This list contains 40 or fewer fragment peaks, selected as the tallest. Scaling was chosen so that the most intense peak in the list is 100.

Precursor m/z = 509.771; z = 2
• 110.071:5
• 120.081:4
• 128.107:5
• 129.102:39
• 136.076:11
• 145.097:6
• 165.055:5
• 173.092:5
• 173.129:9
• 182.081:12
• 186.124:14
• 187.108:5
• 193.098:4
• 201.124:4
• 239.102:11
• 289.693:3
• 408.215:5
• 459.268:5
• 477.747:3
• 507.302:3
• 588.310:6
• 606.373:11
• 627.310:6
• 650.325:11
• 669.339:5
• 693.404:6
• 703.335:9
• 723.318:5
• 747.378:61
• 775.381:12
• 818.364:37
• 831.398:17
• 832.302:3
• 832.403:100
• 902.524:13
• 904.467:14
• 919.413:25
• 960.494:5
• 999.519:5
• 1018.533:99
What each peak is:
| m/z | ion |
|---|---|
| 182.081 | y1 +Y |
| 239.102 | y2 +G |
| 507.302 | b4 |
| 606.373 | b5 +V |
| 693.404 | b6 +S |
| 1018.533 | precursor |
| 110.071 | immonium H |
| 136.076 | immonium Y |
Candidate sequences:
- HKQLVSSGY, probability 90%
Modifications: none
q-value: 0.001
Protein: Caskin-2 (CASKIN2, Q8WXE0)
Location: 576-584
Protein's organism: Homo sapiens
Order not fixed by the main ion series: H1-L4

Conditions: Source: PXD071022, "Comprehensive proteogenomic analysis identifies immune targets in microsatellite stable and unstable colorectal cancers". Biological source: Homo sapiens. The sample: material: primary tumor tissue (colon); clinical group: colorectal adenocarcinoma; extract: HLA class I peptides (W6/32 immunoprecipitation). The spectra come from peptides that were not subjected to protease digestion. These spectra were measured on Orbitrap Ascend.